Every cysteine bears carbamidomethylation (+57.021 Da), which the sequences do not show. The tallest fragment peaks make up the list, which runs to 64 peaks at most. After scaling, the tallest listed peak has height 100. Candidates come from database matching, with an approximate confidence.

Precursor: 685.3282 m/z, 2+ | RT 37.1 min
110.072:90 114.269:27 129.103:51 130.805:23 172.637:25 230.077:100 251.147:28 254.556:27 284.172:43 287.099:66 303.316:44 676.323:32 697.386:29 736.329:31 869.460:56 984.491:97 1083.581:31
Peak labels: 284.17 = y2, 869.46 = y7, 984.49 = y8, 230.08 = b2, 287.10 = b3, 129.10 = y1-H2O, 676.32 = prec-H2O^2+, 110.07 = Imm-H
Best match: NDGVDTAIYHHK (prob. 0.99)
Modified residues: none
Elemental formula: C59H88N18O20
Explained intensity: 67%
Bonds covered: 5 of 11
Neutral mass: 1368.642 Da

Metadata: Digestion enzyme: trypsin. The peptide ions were fragmented by HCD.